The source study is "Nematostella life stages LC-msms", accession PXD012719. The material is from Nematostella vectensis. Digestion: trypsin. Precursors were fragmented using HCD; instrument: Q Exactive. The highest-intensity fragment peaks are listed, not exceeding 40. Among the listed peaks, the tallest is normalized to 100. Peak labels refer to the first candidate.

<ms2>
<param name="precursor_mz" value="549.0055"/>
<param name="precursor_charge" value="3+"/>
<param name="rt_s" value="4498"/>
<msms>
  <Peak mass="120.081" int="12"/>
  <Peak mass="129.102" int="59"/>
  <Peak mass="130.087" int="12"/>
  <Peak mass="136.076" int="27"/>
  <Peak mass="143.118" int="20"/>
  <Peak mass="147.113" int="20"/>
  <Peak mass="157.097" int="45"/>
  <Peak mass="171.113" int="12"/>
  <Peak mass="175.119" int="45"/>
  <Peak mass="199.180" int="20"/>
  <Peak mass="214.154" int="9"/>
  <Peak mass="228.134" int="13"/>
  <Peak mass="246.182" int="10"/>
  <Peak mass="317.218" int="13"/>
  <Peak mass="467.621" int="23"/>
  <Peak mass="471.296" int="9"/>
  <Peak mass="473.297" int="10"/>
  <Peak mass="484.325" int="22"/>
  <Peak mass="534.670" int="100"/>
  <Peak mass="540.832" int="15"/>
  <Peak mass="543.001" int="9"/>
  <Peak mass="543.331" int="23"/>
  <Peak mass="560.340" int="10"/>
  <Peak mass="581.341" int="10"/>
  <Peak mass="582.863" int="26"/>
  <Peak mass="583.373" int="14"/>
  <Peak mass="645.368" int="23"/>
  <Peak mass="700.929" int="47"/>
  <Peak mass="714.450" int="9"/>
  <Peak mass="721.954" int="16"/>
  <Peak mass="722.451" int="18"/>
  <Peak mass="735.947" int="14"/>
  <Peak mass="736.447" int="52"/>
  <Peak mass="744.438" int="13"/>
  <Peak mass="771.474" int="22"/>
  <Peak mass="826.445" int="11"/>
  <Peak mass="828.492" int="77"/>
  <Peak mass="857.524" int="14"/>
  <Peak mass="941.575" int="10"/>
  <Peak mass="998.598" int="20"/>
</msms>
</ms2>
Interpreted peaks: 129.102 = a1, 143.118 = int(VA-CO), 157.097 = b1, 171.113 = int(VA), 175.119 = y1, 228.134 = b2, 473.297 = y13 3+, 484.325 = y4, 543.001 = parent-H2O 3+, 543.331 = parent-NH3 3+, 581.341 = b11 2+, 582.863 = y11 2+, 700.929 = y13-NH3 2+, 735.947 = b14 2+, 736.447 = y14-NH3 2+
Leading candidate: [Carbamyl]-IAPRPVAGSLRPIVR, probability 40%; or none of these, probability 60%